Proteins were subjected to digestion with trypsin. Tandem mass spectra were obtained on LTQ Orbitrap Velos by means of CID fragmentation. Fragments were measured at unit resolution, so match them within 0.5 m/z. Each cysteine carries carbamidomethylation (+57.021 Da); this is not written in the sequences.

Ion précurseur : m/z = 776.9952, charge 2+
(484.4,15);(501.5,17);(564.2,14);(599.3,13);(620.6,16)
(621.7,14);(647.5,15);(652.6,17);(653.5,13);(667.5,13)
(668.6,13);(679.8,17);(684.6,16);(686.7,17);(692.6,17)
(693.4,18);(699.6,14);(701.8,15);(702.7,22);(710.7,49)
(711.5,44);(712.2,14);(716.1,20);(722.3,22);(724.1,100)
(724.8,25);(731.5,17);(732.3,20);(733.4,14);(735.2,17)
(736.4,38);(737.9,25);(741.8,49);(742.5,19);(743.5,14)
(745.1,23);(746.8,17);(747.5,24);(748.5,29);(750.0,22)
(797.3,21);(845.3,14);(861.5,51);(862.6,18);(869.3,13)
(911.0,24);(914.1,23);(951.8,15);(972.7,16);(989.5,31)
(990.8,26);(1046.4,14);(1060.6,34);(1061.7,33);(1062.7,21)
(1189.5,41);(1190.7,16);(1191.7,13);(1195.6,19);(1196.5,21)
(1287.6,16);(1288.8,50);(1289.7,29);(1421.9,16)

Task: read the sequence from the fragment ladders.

From precursor m/z 776.9952 and charge 2+, the neutral mass comes to 1551.976 Da.

y series read C-terminus first; origin at water plus a proton (19.018):
y ion 620.6: +601.6 = residues not identified by this step
y ion 748.5: +127.9 = K/Q
y ion 861.5: +113.0 = L/I
y ion 989.5: +128.0 = K/Q
y ion 1060.6: +71.1 = A
y ion 1189.5: +128.9 = E
y ion 1288.8: +99.3 = V
Gap from the last y ion to MH+: 264.2 = a gap that may be T + Y (this step gives no order)

Partial sequence: {264.2}VEA(K/Q)L(K/Q){601.6}. L is written for L/I.

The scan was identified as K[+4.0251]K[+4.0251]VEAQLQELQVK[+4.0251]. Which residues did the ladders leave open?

The gap of 264.2 is K[+4.0251]K[+4.0251], calculated 264.240.
The gap of 601.6 is ELQVK[+4.0251], calculated 601.374.
Calculated mass 1551.974 Da; observed 1551.976 Da.

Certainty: 99%
Annotated peaks:
620.6 → y5
692.6 → b6
731.5 → y6-NH3
748.5 → y6
861.5 → y7
862.6 → y7 13C
989.5 → y8
1060.6 → y9
1189.5 → y10
1288.8 → y11
1289.7 → y11 13C